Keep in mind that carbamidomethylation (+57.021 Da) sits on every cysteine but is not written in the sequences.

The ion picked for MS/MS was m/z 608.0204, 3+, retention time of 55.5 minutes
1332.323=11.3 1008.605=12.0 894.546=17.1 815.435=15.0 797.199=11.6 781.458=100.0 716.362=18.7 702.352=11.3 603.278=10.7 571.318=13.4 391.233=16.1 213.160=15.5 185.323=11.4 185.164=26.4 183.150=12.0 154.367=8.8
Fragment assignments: 571.318 = y(5); 781.458 = y(7); 391.233 = y(7)++; 894.546 = y(8); 213.160 = b(2); 702.352 = b(6); 815.435 = b(7); 185.164 = a(2)
Possible sequences:
* LVLTCDLLIPLLSHSK - 90%
Error: -2.2 ppm; Explained intensity: 69%; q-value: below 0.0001; Source protein: U3 small nucleolar RNA-associated protein 20 (UTP20, P35194); Protein's organism: Saccharomyces cerevisiae; Measured neutral mass: 1821.039 Da

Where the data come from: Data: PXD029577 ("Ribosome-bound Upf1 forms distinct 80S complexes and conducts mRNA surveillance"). The specimen is from Saccharomyces cerevisiae. The study asks when and how the nonsense-mediated mRNA decay factors Upf1, Upf2 and Upf3 associate with ribosomes in yeast. FLAG-tagged wild-type and mutant Upf proteins were immunopurified with their bound ribosomes, and the input and immunopurified ribosome fractions were analysed by mass spectrometry. Biological triplicates of each strain were measured in technical triplicate. Recorded for this sample: method: Orbitrap Fusion Lumos, C-terminal FLAG tag dataset. The enzyme used for digestion was trypsin.